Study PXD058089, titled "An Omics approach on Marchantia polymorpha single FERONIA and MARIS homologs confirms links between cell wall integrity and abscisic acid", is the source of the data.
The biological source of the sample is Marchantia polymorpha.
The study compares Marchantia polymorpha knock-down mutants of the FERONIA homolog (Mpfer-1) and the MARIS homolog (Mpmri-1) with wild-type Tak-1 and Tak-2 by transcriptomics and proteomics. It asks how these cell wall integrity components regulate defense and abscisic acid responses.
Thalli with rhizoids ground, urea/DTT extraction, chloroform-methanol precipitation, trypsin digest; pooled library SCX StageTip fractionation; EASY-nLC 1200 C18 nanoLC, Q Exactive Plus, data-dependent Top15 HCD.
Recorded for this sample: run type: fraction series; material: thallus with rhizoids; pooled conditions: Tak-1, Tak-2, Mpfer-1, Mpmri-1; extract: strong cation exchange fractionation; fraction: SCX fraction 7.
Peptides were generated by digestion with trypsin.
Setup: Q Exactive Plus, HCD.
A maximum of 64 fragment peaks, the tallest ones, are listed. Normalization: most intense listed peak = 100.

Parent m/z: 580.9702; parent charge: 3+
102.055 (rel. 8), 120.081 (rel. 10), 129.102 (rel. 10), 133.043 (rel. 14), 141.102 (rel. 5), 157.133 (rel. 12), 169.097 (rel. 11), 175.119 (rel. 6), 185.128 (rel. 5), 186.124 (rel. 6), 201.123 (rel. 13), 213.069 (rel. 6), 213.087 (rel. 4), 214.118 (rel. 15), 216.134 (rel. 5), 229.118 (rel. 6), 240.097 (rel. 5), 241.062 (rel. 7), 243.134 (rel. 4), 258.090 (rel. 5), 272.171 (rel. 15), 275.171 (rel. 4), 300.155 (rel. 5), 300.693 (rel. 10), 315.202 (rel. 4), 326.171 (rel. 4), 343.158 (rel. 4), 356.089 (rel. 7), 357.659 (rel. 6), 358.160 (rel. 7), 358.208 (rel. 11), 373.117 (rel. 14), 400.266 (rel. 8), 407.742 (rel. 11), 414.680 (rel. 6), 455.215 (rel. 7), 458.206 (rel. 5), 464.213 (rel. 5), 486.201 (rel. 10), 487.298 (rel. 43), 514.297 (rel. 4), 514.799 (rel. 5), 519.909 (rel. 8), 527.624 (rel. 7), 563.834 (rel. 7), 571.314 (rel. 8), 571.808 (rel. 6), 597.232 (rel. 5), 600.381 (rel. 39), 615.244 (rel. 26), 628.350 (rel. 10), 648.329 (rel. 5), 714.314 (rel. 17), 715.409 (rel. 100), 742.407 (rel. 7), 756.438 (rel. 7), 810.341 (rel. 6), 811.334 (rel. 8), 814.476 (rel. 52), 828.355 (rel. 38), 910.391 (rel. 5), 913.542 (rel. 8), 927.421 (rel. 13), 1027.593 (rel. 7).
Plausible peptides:
  C[+57.0215]PDIEVNVVDISKPR (prob. 95%)
  PC[+57.0215]DIEVNVVDISKPR (prob. 5%)
Modified residues: carbamidomethylation on C1
Chemical formula: C74H125N21O25S
Theoretical neutral mass: 1739.8876 Da
Error: +0.7 ppm
Share of listed intensity explained: 81%
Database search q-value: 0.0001
Observed mass: 1739.889 Da
Order not fixed by the main ion series: none
Ion assignments for the first candidate: 102.06 Imm-E, 133.04 a1, 175.12 y1, 186.12 internal VN-CO, 201.12 internal IS, 213.09 internal PD, 214.12 internal VN, 216.13 internal SK, 229.12 internal DI, 243.13 internal IE, 258.09 b2, 272.17 y2, 300.69 y5++, 326.17 internal PDI, 343.16 internal EVN, 358.16 internal DIE, 358.21 y6++, 373.12 b3, 400.27 y3, 407.74 y7++, 455.22 internal PDIE, 458.21 a4, 486.20 b4, 487.30 y4, 514.30 y9++, 514.80 y9++ M+1, 527.62 y14+++, 563.83 y10++, 597.23 b5-H2O, 600.38 y5, 615.24 b5, 628.35 y11++, 714.31 b6, 715.41 y6, 742.41 y13++, 810.34 b7-H2O, 811.33 b7-NH3, 814.48 y7, 828.36 b7, 910.39 b8-NH3, 913.54 y8, 927.42 b8, 1027.59 y9